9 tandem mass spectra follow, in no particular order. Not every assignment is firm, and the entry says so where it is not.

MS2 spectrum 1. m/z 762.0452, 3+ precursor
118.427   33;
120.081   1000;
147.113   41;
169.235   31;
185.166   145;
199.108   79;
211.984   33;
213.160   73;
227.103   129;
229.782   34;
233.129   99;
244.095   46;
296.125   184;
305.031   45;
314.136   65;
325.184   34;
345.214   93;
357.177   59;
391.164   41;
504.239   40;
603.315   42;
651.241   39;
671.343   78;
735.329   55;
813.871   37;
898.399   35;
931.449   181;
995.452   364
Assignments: 147.113 (y1 +K) | 345.214 (y3 +PT) | 735.329 (y6 +M(+15.99)NE) | 898.399 (y7 +Y) | 995.452 (y8 +P) | 213.160 (b2 +LV) | 603.315 (b5 +FNE) | 931.449 (y8-64) | 185.166 (a2) | 199.108 (int. PT) | 227.103 (int. PE) | 244.095 (int. NE) | 296.125 (int. PES-18) | 314.136 (int. PES) | 357.177 (int. NEI) | 391.164 (int. FNE) | 651.241 (int. PYM(+15.99)NE) | 120.081 (imm. F)
Matches:
#1 LVFNEILPESFPYM(+15.99)NEPTK (strong)
Calculated mass: 2283.1133 Da; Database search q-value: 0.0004; Residues whose order the peaks leave open: L1-V2, F3-E5, I6-F11, M14-E16, P17-T18

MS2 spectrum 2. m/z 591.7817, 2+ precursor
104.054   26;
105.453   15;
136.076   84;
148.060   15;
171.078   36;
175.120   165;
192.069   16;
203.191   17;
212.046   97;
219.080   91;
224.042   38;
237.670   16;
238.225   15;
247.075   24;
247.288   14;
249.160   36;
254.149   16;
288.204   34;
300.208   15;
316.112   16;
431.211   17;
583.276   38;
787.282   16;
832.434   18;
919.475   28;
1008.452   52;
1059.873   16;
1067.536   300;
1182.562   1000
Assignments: 175.120 (y1 +R) | 1067.536 (y8) | 247.075 (b2 +DM) | 1008.452 (b8) | 832.434 (y6-17) | 919.475 (y7-17) | 219.080 (a2) | 583.276 (precursor-17^2) | 1182.562 (precursor) | 104.054 (imm. M)
Matches:
#1 DMSFRELER (strong)
Calculated mass: 1181.5499 Da; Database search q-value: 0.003; Residues whose order the peaks leave open: S3-E8

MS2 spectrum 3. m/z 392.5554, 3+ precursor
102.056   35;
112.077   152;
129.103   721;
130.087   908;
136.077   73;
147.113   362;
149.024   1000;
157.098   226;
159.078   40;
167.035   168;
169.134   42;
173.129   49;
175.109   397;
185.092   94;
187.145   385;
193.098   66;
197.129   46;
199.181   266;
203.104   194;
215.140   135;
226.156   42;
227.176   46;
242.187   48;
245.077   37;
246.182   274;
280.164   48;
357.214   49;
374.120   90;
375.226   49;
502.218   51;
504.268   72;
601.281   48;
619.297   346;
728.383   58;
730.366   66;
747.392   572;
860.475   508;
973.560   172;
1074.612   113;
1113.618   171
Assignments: 147.113 (y1 +K) | 246.182 (y2 +V) | 375.226 (y3 +E) | 504.268 (y4 +E) | 619.297 (y5 +D) | 747.392 (y6 +K) | 860.475 (y7 +L) | 973.560 (y8 +L) | 1074.612 (y9 +T) | 203.104 (b2 +TT) | 129.103 (y1-18) | 130.087 (y1-17) | 357.214 (y3-18) | 601.281 (y5-18) | 730.366 (y6-17) | 185.092 (b2-18) | 175.109 (a2) | 187.145 (int. TL-28) | 197.129 (int. TL-18) | 199.181 (int. LL-28) | 215.140 (int. TL) | 227.176 (int. LL) | 242.187 (int. LK) | 245.077 (int. DE) | 374.120 (int. DEE) | 502.218 (int. KDEE) | 102.056 (imm. E)
Matches:
#1 TTLLKDEEVK (very strong)
Calculated mass: 1174.6445 Da; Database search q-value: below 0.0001; Residues whose order the peaks leave open: none

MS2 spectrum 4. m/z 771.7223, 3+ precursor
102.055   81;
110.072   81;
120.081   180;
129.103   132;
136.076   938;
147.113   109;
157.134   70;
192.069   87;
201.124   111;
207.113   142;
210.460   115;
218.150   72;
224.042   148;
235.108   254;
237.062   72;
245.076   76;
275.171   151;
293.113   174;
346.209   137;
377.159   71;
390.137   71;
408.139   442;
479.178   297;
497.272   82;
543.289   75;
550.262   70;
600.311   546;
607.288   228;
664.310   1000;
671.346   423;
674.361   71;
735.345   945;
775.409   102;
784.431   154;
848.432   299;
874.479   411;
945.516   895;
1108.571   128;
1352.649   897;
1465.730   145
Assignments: 147.113 (y1 +K) | 218.150 (y2 +A) | 275.171 (y3 +G) | 346.209 (y4 +A) | 550.262 (y6 +GM(+15.99)) | 607.288 (y7 +G) | 664.310 (y8 +G) | 735.345 (y9 +A) | 848.432 (y10 +L) | 674.361 (b6) | 775.409 (b7 +T) | 874.479 (b8 +V) | 945.516 (b9 +A) | 1108.571 (b10 +Y) | 1352.649 (b12 +ED) | 1465.730 (b13 +L) | 129.103 (y1-18) | 201.124 (y2-17) | 543.289 (y7-64) | 600.311 (y8-64) | 671.346 (y9-64) | 784.431 (y10-64) | 207.113 (int. AY-28) | 235.108 (int. AY) | 245.076 (int. ED) | 293.113 (int. YE) | 408.139 (int. YED) | 479.178 (int. AYED) | 102.055 (imm. E) | 120.081 (imm. F) | 136.076 (imm. Y)
Matches:
#1 GFIRAETVAYEDLLAGGGM(+15.99)AGAK (very strong)
Calculated mass: 2312.1471 Da; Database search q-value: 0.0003; Residues whose order the peaks leave open: G1-E6, E11-D12, G18-M19

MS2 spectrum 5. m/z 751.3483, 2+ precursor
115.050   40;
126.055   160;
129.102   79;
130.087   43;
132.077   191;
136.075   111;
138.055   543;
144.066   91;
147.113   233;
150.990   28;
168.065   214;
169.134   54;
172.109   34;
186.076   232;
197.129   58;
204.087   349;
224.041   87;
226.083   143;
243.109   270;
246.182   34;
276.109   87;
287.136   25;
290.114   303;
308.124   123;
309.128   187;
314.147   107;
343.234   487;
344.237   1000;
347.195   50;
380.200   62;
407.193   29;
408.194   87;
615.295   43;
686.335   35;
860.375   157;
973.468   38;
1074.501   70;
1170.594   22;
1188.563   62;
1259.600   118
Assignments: 147.113 (y1 +K) | 347.195 (y3 +AE) | 615.295 (y5 +HM) | 686.335 (y6 +A) | 860.375 (y7 +C[+71.0371]) | 973.468 (y8 +I) | 1074.501 (y9 +T) | 1188.563 (y10 +N) | 1259.600 (y11 +A) | 243.109 (b2 +NQ) | 314.147 (b3 +A) | 129.102 (y1-18) | 130.087 (y1-17) | 226.083 (b2-17) | 287.136 (int. ANT)
Matches:
#1 NQANTIC[+71.0371]AHMAEK (strong)

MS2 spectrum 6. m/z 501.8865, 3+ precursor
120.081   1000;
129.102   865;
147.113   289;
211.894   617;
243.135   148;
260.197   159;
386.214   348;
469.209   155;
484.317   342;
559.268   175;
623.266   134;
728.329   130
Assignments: 147.113 (y1 +K) | 623.266 (y5) | 129.102 (y1-18) | 559.268 (y5-64) | 469.209 (b4-17) | 120.081 (imm. F)
Matches:
#1 KNENM(+15.99)TFEEAM(+15.99)K (weak)

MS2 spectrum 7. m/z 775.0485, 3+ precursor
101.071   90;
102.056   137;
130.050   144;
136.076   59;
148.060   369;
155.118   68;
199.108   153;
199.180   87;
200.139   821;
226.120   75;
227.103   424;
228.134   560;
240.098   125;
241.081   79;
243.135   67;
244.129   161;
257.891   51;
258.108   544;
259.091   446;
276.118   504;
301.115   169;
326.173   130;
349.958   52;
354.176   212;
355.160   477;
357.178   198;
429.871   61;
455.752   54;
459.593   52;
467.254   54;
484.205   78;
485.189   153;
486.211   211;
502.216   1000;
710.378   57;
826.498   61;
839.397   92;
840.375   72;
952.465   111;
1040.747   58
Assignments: 148.060 (y1 +E) | 276.118 (y2 +Q) | 502.216 (y4 +PE) | 228.134 (b2 +NL) | 357.178 (b3 +E) | 486.211 (b4 +E) | 839.397 (b7 +PQQ) | 952.465 (b8 +L) | 130.050 (y1-18) | 258.108 (y2-18) | 259.091 (y2-17) | 484.205 (y4-18) | 485.189 (y4-17) | 200.139 (a2) | 199.108 (int. EP-28) | 226.120 (int. PQ) | 227.103 (int. EP) | 243.135 (int. LE) | 301.115 (int. ADN) | 354.176 (int. PQQ) | 355.160 (int. EPQ) | 101.071 (imm. Q) | 102.056 (imm. E)
Matches:
#1 NLEEPQQLLETLADNLPEQE (strong)
Calculated mass: 2322.1227 Da; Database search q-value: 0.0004; Residues whose order the peaks leave open: N1-L2, P5-Q7, L9-L16, P17-E18

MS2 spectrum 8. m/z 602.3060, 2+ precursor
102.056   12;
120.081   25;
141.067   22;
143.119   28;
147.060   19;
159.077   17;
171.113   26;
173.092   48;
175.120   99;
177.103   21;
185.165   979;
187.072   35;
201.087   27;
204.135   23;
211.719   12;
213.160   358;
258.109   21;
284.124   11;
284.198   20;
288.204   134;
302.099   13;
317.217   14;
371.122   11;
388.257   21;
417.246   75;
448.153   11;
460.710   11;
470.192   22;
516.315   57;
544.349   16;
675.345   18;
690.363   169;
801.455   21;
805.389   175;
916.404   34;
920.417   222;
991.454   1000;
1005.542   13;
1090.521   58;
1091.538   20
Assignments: 175.120 (y1 +R) | 288.204 (y2 +I) | 417.246 (y3 +E) | 516.315 (y4 +V) | 690.363 (y5 +C[+71.0371]) | 805.389 (y6 +D) | 920.417 (y7 +D) | 460.710 (y7^2) | 991.454 (y8 +A) | 1090.521 (y9 +V) | 213.160 (b2 +LV) | 284.198 (b3 +A) | 916.404 (b8) | 185.165 (a2) | 143.119 (int. VA-28) | 159.077 (int. AD-28) | 171.113 (int. VA) | 187.072 (int. AD) | 302.099 (int. ADD) | 102.056 (imm. E)
Matches:
#1 LVADDC[+71.0371]VEIR (strong)

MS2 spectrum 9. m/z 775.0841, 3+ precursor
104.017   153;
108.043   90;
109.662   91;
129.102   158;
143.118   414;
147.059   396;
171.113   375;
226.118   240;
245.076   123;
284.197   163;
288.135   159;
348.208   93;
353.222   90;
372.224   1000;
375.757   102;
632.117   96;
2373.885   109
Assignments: 372.224 (y3 +PQK) | 171.113 (b2 +GL) | 284.197 (b3 +L) | 129.102 (y1-18) | 143.118 (a2) | 226.118 (int. PQ) | 288.135 (int. LC[+71.0371])
Matches:
#1 GLLC[+71.0371]VYEGFLASLKGETVPQK (weak)

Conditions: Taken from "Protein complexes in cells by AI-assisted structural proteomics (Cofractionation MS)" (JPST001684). Sample from Bacillus subtilis subsp. subtilis str. 168. Protein digestion was performed with trypsin. The instrument in this experiment was Q Exactive.